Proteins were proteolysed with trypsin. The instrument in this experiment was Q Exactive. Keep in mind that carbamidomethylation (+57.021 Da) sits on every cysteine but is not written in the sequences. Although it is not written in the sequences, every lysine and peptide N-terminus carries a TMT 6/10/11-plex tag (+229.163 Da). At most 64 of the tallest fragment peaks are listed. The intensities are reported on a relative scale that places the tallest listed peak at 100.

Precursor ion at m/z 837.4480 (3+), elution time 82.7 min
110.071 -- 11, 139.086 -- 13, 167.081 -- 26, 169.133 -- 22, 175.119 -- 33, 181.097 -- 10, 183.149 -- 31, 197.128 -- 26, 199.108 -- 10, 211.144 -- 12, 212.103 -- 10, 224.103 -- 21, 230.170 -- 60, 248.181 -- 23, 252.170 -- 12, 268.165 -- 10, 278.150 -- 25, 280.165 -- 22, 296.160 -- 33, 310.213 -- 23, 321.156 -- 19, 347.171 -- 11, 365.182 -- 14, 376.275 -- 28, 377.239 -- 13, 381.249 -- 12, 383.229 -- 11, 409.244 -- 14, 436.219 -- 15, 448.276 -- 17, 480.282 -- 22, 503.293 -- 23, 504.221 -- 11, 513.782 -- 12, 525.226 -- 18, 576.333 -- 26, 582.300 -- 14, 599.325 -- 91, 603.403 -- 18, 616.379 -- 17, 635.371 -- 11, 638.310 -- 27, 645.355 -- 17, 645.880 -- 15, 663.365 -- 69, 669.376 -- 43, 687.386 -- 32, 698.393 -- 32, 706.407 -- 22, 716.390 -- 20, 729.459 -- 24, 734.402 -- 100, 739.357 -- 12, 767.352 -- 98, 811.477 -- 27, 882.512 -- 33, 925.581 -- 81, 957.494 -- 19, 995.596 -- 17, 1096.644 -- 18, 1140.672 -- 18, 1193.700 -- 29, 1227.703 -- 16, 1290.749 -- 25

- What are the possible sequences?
  S(ph)GALEPPTSAPPTLALVPGGAAAR
How sure: 99%
Also possible: n/a

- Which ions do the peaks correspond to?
  * 175.119 = y1
* 212.103 = internal PGG
* 230.170 = tag ion
* 278.150 = internal PPT-H2O
* 296.160 = internal PPT
* 310.213 = internal LVP
* 381.249 = internal ALVP
* 383.229 = internal PTLA
* 409.244 = internal PPTL
* 480.282 = internal PPTLA
* 525.226 = b3
* 582.300 = y7-NH3
* 599.325 = y7
* 638.310 = b4
* 645.880 = y14²⁺
* 669.376 = b5-H3PO4
* 698.393 = y8
* 739.357 = a5
* 767.352 = b5
* 811.477 = y9
* 882.512 = y10
* 995.596 = y11
* 1096.644 = y12
* 1193.700 = y13
* 1290.749 = y14

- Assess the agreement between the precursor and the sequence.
  Since the calculated m/z is 837.4454, the error works out to +3.1 ppm.